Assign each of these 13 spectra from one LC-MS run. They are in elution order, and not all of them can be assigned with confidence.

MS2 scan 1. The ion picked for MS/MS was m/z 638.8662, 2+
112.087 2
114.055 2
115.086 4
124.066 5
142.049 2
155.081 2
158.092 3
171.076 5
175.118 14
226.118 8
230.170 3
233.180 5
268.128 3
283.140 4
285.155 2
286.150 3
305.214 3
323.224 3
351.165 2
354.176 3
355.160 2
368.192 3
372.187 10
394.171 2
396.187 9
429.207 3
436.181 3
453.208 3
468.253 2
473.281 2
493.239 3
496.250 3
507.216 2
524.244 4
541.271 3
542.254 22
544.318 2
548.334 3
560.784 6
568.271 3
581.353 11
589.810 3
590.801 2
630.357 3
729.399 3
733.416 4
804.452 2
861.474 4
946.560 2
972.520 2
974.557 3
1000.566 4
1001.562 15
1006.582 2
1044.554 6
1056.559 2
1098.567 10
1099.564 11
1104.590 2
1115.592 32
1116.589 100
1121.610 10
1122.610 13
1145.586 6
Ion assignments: 175.12 [y1 +R] | 473.28 [y4 +GLQ] | 544.32 [y5 +A] | 729.40 [y7 +GQ] | 581.35 [y8^2 +K(tmtpro)] | 548.33 [b2 +DK(tmtpro)] | 733.42 [b4 +GQ] | 804.45 [b5 +A] | 861.47 [b6 +G] | 974.56 [b7 +L] | 158.09 [y1-17] | 286.15 [y2-17] | 946.56 [a7] | 630.36 [p-17^2] | 112.09 [imm. R-17] | 305.21 [cleaved tag]
Suggested sequence: DK(tmtpro)GQAGLQR
Estimated probability: 90%
Next best: none
Mass error: -3.2 ppm
Cleavages seen: 7 of 8
Stretches of unproven order: G3-Q4

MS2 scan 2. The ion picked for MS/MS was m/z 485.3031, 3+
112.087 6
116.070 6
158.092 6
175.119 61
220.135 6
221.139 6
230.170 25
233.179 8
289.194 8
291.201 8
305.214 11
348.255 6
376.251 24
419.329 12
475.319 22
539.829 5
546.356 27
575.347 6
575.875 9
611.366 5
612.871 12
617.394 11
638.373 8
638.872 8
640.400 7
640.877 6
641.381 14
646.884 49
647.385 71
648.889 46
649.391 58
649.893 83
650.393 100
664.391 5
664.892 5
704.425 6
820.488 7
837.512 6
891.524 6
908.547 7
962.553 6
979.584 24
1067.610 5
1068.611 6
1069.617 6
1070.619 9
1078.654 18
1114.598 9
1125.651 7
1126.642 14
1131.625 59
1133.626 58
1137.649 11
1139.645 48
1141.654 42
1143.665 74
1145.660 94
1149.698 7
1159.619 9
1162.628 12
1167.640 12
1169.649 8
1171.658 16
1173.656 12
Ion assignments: 175.12 [y1 +R] | 837.51 [y4 +SK(tmtpro)E(me)] | 908.55 [y5 +A] | 979.58 [y6 +A] | 1078.65 [y7 +V] | 539.83 [y7^2] | 376.25 [b1 +(tmtpro)-A] | 475.32 [b2 +V] | 546.36 [b3 +A] | 617.39 [b4 +A] | 704.43 [b5 +S] | 640.40 [b7^2 +K(tmtpro)E(me)] | 158.09 [y1-17] | 820.49 [y4-17] | 891.52 [y5-17] | 962.55 [y6-17] | 348.26 [a1] | 112.09 [imm. R-17] | 305.21 [cleaved tag]
Suggested sequence: (tmtpro)-AVAASK(tmtpro)E(me)R
Estimated probability: 90%
Next best: none
Mass error: -2.4 ppm
Cleavages seen: 6 of 7
Stretches of unproven order: K6-E7

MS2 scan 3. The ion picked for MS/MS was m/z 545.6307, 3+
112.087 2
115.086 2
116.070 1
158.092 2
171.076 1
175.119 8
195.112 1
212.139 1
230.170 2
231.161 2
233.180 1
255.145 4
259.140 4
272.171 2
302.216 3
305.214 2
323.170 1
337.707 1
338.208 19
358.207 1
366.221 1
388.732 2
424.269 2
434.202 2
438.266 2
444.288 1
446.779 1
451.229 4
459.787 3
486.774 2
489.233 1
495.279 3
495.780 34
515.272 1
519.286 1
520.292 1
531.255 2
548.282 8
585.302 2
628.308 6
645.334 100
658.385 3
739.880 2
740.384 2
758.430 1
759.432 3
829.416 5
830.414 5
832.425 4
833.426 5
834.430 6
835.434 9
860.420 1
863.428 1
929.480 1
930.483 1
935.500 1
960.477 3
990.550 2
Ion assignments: none made
Suggested sequence: no reliable match

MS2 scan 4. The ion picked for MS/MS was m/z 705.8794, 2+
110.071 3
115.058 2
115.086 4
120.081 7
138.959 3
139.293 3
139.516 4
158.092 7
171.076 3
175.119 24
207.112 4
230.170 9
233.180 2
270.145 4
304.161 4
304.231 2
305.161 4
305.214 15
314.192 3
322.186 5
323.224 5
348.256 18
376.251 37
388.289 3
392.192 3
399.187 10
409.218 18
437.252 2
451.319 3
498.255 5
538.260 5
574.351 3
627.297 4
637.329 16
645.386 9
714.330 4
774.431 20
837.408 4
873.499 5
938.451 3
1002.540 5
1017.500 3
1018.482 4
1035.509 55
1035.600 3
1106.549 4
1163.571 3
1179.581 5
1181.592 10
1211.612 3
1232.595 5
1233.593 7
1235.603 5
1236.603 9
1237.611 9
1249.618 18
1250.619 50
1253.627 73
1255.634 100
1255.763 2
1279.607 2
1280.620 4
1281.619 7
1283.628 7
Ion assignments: 175.12 [y1 +R] | 322.19 [y2 +F] | 409.22 [y3 +S] | 538.26 [y4 +E] | 637.33 [y5 +V] | 837.41 [y7 +AQ(deam)] | 938.45 [y8 +T] | 1035.51 [y9 +P] | 376.25 [b1 +(tmtpro)-A] | 574.35 [b3 +PT] | 645.39 [b4 +A] | 774.43 [b5 +Q(deam)] | 873.50 [b6 +V] | 1002.54 [b7 +E] | 158.09 [y1-17] | 305.16 [y2-17] | 392.19 [y3-17] | 1017.50 [y9-18] | 1018.48 [y9-17] | 348.26 [a1] | 270.15 [internal PTA] | 399.19 [internal PTAQ(deam)] | 498.26 [internal PTAQ(deam)V] | 627.30 [internal PTAQ(deam)VE] | 120.08 [imm. F] | 305.21 [cleaved tag]
Suggested sequence: (tmtpro)-APTAQ(deam)VESFR
Estimated probability: 99%
Next best: none
Mass error: -2.3 ppm
Cleavages seen: 9 of 9
Species: Homo sapiens
Stretches of unproven order: none

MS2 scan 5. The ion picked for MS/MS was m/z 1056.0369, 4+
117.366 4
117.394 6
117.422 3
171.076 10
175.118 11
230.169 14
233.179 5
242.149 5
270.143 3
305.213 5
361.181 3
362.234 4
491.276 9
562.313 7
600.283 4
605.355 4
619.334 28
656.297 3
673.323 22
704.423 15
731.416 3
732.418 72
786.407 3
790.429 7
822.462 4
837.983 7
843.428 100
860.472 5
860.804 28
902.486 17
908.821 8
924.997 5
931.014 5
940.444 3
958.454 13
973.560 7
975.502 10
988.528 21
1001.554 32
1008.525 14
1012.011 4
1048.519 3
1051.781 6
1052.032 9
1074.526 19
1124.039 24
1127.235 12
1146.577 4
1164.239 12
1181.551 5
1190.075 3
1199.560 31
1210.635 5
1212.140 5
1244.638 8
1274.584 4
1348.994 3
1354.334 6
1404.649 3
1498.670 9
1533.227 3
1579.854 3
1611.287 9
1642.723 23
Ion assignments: 175.12 [y1 +R] | 361.18 [y3 +GE] | 673.32 [y7] | 786.41 [y8 +L] | 843.43 [y9 +G] | 362.23 [b1 +(tmtpro)-G] | 491.28 [b2 +E] | 562.31 [b3 +A] | 619.33 [b4 +G] | 732.42 [b5 +I] | 902.49 [b7 +P(ox)G] | 1001.55 [b8 +V] | 837.98 [b12^2] | 931.01 [b14^2 +GE] | 988.53 [b15^2 +D] | 822.46 [b17^3 +GK(tmtpro)] | 860.80 [b18^3 +D] | 908.82 [b20^3 +GS] | 1008.53 [b23^3 +P(ox)GE] | 656.30 [y7-17] | 940.44 [y10-17] | 1181.55 [y13-17] | 704.42 [a5] | 973.56 [a8] | 1051.78 [p-17^4] | 171.08 [internal P(ox)G] | 242.15 [internal AGI] | 270.14 [internal P(ox)GV] | 605.36 [internal DGK(tmtpro)] | 860.47 [internal P(ox)GAK(tmtpro)GE] | 305.21 [cleaved tag] | 1052.03 [p-17^4 M+1]
Suggested sequence: (tmtpro)-GEAGIP(ox)GVP(ox)GAK(tmtpro)GEDGK(tmtpro)DGSP(ox)GEP(ox)GANGLP(ox)GAAGER
Estimated probability: 75%
Next best: none

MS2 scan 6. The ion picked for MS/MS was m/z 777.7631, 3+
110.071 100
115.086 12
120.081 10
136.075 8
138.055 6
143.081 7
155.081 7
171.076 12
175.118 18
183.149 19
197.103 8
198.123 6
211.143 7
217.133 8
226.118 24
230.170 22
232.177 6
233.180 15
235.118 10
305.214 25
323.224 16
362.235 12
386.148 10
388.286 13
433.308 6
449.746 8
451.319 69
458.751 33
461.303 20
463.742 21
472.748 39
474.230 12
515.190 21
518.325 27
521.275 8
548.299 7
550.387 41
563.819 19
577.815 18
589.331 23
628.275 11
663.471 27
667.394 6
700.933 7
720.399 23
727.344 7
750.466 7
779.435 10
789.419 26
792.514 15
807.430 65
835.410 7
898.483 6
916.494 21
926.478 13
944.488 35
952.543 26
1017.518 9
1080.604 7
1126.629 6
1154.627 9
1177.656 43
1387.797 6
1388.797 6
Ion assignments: 451.32 [y1 +K(tmtpro)] | 550.39 [y2 +V] | 663.47 [y3 +I] | 792.51 [y4 +E] | 952.54 [y5 +C(cam)] | 1080.60 [y6 +Q] | 1177.66 [y7 +P] | 589.33 [y7^2] | 1387.80 [y9 +PL] | 362.24 [b1 +(tmtpro)-G] | 461.30 [b2 +V] | 518.33 [b3 +G] | 720.40 [b4 +W(ox)] | 807.43 [b5 +S] | 944.49 [b6 +H] | 472.75 [b6^2] | 521.28 [b7^2 +P] | 1154.63 [b8 +L] | 577.82 [b8^2] | 898.48 [y12-18^2] | 789.42 [b5-18] | 926.48 [b6-18] | 463.74 [b6-18^2] | 433.31 [a2] | 779.44 [a5] | 916.49 [a6] | 1126.63 [a8] | 183.15 [internal PL-28] | 198.12 [internal PQ-28] | 211.14 [internal PL] | 226.12 [internal PQ] | 235.12 [internal HP] | 386.15 [internal PQC(cam)] | 515.19 [internal PQC(cam)E] | 628.28 [internal PQC(cam)EI] | 727.34 [internal PQC(cam)EIV] | 110.07 [imm. H] | 305.21 [cleaved tag] | 1388.80 [y9 M+1]
Suggested sequence: (tmtpro)-GVGW(ox)SHPLPQC(cam)EIVK(tmtpro)
Estimated probability: 90%
Next best: none
Mass error: -1.2 ppm
Cleavages seen: 14 of 14
Species: Homo sapiens
Stretches of unproven order: none

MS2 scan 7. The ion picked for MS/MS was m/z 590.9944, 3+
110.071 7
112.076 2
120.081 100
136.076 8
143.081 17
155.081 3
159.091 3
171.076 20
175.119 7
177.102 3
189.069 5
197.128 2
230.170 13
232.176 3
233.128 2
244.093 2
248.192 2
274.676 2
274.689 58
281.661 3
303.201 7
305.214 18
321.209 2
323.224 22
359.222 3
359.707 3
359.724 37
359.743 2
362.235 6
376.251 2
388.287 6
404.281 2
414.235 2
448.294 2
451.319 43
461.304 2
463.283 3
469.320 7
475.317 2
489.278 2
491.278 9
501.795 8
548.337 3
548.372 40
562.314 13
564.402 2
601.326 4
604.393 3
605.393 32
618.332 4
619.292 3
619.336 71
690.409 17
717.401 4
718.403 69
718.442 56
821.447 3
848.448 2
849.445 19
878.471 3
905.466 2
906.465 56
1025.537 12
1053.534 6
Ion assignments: 451.32 [y1 +K(tmtpro)] | 548.37 [y2 +P] | 274.69 [y2^2] | 605.39 [y3 +G] | 303.20 [y3^2] | 718.44 [y4 +P(ox)] | 359.72 [y4^2] | 362.24 [b1 +(tmtpro)-G] | 491.28 [b2 +Q(deam)] | 562.31 [b3 +A] | 619.34 [b4 +G] | 718.40 [b5 +V] | 849.45 [b6 +M] | 906.47 [b7 +G] | 1053.53 [b8 +F] | 601.33 [b4-18] | 463.28 [a2] | 690.41 [a5] | 821.45 [a6] | 878.47 [a7] | 1025.54 [a8] | 143.08 [internal P(ox)G-28] | 155.08 [internal GP] | 171.08 [internal P(ox)G] | 189.07 [internal MG] | 120.08 [imm. F] | 305.21 [cleaved tag]
Suggested sequence: (tmtpro)-GQ(deam)AGVMGFP(ox)GPK(tmtpro)
Estimated probability: 99%
Next best: none
Mass error: -1.0 ppm
Cleavages seen: 11 of 11
Species: Homo sapiens
Stretches of unproven order: none

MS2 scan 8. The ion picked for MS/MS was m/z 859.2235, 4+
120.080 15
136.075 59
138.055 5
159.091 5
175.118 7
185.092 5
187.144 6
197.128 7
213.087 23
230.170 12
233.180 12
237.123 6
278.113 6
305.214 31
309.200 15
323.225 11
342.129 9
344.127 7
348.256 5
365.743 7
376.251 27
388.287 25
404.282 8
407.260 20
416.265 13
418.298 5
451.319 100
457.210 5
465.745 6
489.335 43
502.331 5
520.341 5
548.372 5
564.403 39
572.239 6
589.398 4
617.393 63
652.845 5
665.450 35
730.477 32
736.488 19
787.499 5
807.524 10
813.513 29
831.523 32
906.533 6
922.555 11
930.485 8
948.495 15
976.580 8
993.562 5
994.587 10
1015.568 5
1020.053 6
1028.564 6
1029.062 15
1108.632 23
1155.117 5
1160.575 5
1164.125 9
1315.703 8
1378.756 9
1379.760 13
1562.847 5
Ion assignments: 451.32 [y1 +K(tmtpro)] | 564.40 [y2 +L] | 665.45 [y3 +T] | 736.49 [y4 +A] | 807.52 [y5 +A] | 922.56 [y6 +D] | 1378.76 [y10] | 376.25 [b1 +(tmtpro)-A] | 489.34 [b2 +I] | 617.39 [b3 +Q] | 730.48 [b4 +L] | 831.52 [b5 +T] | 994.59 [b6 +Y] | 1108.63 [b7 +N] | 1028.56 [b13^2] | 1155.12 [y16-17^2] | 813.51 [b5-18] | 976.58 [b6-18] | 1020.05 [b13-17^2] | 348.26 [a1] | 589.40 [a3] | 185.09 [internal PD-28] | 213.09 [internal PD] | 278.11 [internal YN] | 342.13 [internal PDE] | 344.13 [internal PN(deam)M] | 457.21 [internal PN(deam)MI] | 502.33 [internal SK(tmtpro)-18] | 520.34 [internal SK(tmtpro)] | 572.24 [internal PN(deam)MID] | 948.50 [internal PDESSK(tmtpro)] | 136.08 [imm. Y] | 305.21 [cleaved tag] | 1379.76 [y10 M+1]
Suggested sequence: (tmtpro)-AIQLTYNPDESSK(tmtpro)PN(deam)MIDAATLK(tmtpro)
Estimated probability: 85%
Next best: (tmtpro)-AIQLTYNPDESSK(tmtpro)PNMIDAATLK(tmtpro) selected as M+1 (prob. 5%)
Either deamidation, or the instrument picked a heavier isotope.
Mass error: +0.5 ppm
Cleavages seen: 14 of 22
Species: Homo sapiens
Stretches of unproven order: P8-K13, P14-I17

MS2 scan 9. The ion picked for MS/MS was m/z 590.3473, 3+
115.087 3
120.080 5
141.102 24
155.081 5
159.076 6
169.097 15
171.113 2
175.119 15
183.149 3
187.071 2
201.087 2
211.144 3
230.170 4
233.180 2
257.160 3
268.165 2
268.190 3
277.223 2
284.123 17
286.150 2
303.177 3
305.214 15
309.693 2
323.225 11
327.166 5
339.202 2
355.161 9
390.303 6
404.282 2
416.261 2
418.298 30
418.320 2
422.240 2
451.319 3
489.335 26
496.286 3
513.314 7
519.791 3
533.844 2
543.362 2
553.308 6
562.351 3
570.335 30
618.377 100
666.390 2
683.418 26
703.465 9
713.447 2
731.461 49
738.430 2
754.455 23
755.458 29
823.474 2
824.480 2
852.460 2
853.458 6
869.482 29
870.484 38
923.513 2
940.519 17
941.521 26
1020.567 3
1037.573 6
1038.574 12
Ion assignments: 175.12 [y1 +R] | 303.18 [y2 +Q] | 416.26 [y3 +L] | 513.31 [y4 +P] | 257.16 [y4^2] | 570.34 [y5 +G] | 683.42 [y6 +L] | 754.46 [y7 +A] | 869.48 [y8 +D] | 940.52 [y9 +A] | 1037.57 [y10 +P] | 418.30 [b1 +(tmtpro)-L] | 489.34 [b2 +A] | 618.38 [b3 +E] | 731.46 [b4 +L] | 286.15 [y2-17] | 496.29 [y4-17] | 553.31 [y5-17] | 666.39 [y6-17] | 852.46 [y8-17] | 713.45 [b4-18] | 390.30 [a1] | 703.47 [a4] | 141.10 [internal PA-28] | 155.08 [internal GP] | 159.08 [internal AD-28] | 169.10 [internal PA] | 171.11 [internal LG] | 183.15 [internal LP-28] | 187.07 [internal AD] | 201.09 [internal AE] | 211.14 [internal LP] | 268.17 [internal LGP] | 284.12 [internal PAD] | 339.20 [internal PLQ] | 355.16 [internal PADA] | 305.21 [cleaved tag] | 755.46 [y7 M+1] | 853.46 [y8-17 M+1] | 870.48 [y8 M+1] | 941.52 [y9 M+1] | 1038.57 [y10 M+1]
Suggested sequence: (tmtpro)-LAELPADALGPLQR selected as M+1
Estimated probability: 99%
Next best: none
Cleavages seen: 13 of 13
Species: Homo sapiens
Stretches of unproven order: none

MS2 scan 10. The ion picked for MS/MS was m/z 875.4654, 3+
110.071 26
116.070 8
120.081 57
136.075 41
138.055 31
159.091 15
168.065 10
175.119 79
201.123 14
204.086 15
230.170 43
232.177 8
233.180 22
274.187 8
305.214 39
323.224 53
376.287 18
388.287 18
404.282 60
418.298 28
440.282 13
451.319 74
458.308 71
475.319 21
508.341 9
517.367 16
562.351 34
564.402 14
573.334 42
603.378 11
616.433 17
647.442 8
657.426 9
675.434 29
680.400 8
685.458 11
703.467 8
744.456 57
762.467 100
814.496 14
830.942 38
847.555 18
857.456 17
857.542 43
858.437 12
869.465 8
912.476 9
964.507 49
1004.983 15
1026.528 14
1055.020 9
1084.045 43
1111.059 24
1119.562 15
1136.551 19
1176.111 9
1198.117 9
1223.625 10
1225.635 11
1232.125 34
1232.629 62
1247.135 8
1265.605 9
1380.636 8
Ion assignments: 175.12 [y1 +R] | 274.19 [y2 +V] | 458.31 [y4 +AL] | 573.33 [y5 +D] | 964.51 [y8 +YLD] | 1136.55 [y10 +GN(deam)] | 1265.61 [y11 +E] | 1380.64 [y12 +D] | 1004.98 [y19^2] | 1111.06 [y21^2 +LV] | 404.28 [b1 +(tmtpro)-V] | 517.37 [b2 +L] | 616.43 [b3 +V] | 703.47 [b4 +S] | 680.40 [b11^2] | 830.94 [b14^2 +EGN(deam)] | 912.48 [b15^2 +Y] | 1026.53 [b17^2 +LD] | 1084.05 [b18^2 +D] | 1119.56 [b19^2 +A] | 1176.11 [b20^2 +L] | 1225.64 [b21^2 +V] | 685.46 [b4-18] | 376.29 [a1] | 869.47 [p-18^3] | 136.08 [imm. Y] | 305.21 [cleaved tag]
Suggested sequence: (tmtpro)-VLVSLSAGGRDEGN(deam)YLDDALVR
Estimated probability: 99%
Next best: none
Mass error: -1.3 ppm
Cleavages seen: 14 of 21
Species: Homo sapiens
Stretches of unproven order: L5-R10, G13-N14, L16-D17

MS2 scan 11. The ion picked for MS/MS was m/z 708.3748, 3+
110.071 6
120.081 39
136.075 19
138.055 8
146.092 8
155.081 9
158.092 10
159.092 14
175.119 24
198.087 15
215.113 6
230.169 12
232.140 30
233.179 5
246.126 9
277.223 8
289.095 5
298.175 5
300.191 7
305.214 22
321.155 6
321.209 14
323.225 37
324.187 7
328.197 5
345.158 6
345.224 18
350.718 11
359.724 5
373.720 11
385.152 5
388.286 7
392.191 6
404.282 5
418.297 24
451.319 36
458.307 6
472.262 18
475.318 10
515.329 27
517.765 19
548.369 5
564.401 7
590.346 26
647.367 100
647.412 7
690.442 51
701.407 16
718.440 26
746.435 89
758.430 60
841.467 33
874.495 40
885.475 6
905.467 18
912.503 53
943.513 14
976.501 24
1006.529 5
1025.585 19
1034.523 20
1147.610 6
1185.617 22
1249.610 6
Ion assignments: 175.12 [y1 +R] | 232.14 [y2 +G] | 345.22 [y3 +L] | 458.31 [y4 +L] | 515.33 [y5 +G] | 701.41 [y6 +W] | 758.43 [y7 +G] | 905.47 [y8 +M(ox)] | 976.50 [y9 +A] | 1249.61 [y11 +C(cam)L] | 418.30 [b1 +(tmtpro)-L] | 475.32 [b2 +G] | 590.35 [b3 +N(deam)] | 647.37 [b4 +G] | 746.44 [b5 +V] | 874.50 [b6 +Q] | 1034.52 [b7 +C(cam)] | 1147.61 [b8 +L] | 158.09 [y1-17] | 215.11 [y2-17] | 328.20 [y3-17] | 841.47 [y8-64] | 912.50 [y9-64] | 1025.59 [y10-64] | 1185.62 [y11-64] | 718.44 [a5] | 1006.53 [a7] | 289.10 [internal QC(cam)] | 345.16 [internal C(cam)LA] | 159.09 [imm. W] | 305.21 [cleaved tag]
Suggested sequence: (tmtpro)-LGN(deam)GVQC(cam)LAM(ox)GWGLLGR
Estimated probability: 99%
Next best: none
Mass error: +1.8 ppm
Cleavages seen: 16 of 16
Species: Homo sapiens
Stretches of unproven order: none

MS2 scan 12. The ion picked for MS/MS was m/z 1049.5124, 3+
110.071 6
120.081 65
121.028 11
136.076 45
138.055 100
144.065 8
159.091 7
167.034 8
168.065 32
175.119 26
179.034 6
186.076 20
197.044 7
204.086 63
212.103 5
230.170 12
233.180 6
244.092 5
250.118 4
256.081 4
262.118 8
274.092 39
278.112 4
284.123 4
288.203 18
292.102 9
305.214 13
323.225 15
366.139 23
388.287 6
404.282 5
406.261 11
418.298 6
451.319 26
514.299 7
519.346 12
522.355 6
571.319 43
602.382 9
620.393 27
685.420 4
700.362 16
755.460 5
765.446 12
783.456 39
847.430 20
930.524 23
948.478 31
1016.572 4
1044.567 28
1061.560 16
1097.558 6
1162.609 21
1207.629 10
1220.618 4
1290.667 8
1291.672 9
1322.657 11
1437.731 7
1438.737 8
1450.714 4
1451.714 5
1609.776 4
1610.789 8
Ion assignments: none made
Suggested sequence: unknown

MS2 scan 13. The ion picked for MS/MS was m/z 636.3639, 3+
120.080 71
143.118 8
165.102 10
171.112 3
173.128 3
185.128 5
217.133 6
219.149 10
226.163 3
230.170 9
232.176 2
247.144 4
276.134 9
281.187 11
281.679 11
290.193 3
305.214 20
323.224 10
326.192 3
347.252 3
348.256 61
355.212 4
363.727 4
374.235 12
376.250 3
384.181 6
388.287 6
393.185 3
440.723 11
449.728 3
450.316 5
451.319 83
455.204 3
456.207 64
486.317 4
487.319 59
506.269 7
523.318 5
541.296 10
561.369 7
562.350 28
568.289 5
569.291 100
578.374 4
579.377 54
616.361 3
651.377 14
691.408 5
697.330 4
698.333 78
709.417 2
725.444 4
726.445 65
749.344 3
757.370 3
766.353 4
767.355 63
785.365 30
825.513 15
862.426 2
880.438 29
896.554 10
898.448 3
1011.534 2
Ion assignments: 451.32 [y1 +K(tmtpro)] | 226.16 [y1^2] | 579.38 [y2 +Q] | 290.19 [y2^2] | 726.45 [y3 +F] | 363.73 [y3^2] | 825.51 [y4 +V] | 896.55 [y5 +A] | 456.21 [b1 +(tmtpro)-C(triox)] | 569.29 [b2 +I] | 698.33 [b3 +E] | 785.37 [b4 +S] | 898.45 [b5 +L] | 1011.53 [b6 +I] | 561.37 [y2-18] | 562.35 [y2-17] | 281.68 [y2-17^2] | 709.42 [y3-17] | 355.21 [y3-17^2] | 767.36 [b4-18] | 880.44 [b5-18] | 541.30 [a2] | 757.37 [a4] | 143.12 [internal AV-28] | 171.11 [internal AV] | 185.13 [internal IA] | 219.15 [internal VF-28] | 247.14 [internal VF] | 276.13 [internal FQ] | 120.08 [imm. F] | 305.21 [cleaved tag]
Suggested sequence: (tmtpro)-C(triox)IESLIAVFQK(tmtpro)
Estimated probability: 90%
Next best: none
Mass error: -1.7 ppm
Cleavages seen: 10 of 10
Species: Homo sapiens
Stretches of unproven order: none

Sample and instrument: organism=Homo sapiens. The protease used was trypsin. Instrument: Orbitrap Exploris 480 (fragmentation by HCD).